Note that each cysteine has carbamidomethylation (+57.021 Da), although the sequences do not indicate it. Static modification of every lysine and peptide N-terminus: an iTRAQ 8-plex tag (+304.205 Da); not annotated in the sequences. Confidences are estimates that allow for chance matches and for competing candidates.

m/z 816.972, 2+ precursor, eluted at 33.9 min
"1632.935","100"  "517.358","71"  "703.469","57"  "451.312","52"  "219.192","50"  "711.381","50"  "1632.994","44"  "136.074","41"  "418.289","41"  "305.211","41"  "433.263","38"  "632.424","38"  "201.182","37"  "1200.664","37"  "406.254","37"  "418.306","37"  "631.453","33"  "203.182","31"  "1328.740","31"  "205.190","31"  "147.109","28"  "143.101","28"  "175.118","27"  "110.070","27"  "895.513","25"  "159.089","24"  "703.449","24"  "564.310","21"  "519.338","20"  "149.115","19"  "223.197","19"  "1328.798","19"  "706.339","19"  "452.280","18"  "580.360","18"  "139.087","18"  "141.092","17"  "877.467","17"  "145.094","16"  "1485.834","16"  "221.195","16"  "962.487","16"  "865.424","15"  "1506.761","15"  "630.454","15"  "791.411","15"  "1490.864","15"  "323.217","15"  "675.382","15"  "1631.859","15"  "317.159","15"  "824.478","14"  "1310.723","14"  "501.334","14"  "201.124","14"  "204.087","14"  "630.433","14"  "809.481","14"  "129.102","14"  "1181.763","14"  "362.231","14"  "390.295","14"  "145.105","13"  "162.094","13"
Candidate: QMFLATWK (0.98)
Modifications: only the fixed ones
Calculated mass: 1631.9319 Da
Matched intensity: 24%
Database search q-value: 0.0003
Species: Felis catus
Precursor neutral mass: 1631.929 Da
Stretches of unproven order: T6-W7
Ion assignments: intact tag = 305.211; b1 = 433.263; y1 = 451.312; b2 = 564.310; b3 = 711.381; y4 = 809.481; b4 = 824.478; b5 = 895.513; y7 = 1200.664; precursor = 1632.935

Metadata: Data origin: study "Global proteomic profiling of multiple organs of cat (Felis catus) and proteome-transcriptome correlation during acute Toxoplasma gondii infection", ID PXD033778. Sample: Felis catus. Conditions of this sample: time: 7 days post-infection. Proteins were cut into peptides with trypsin. Tandem mass spectra were obtained on TripleTOF 5600.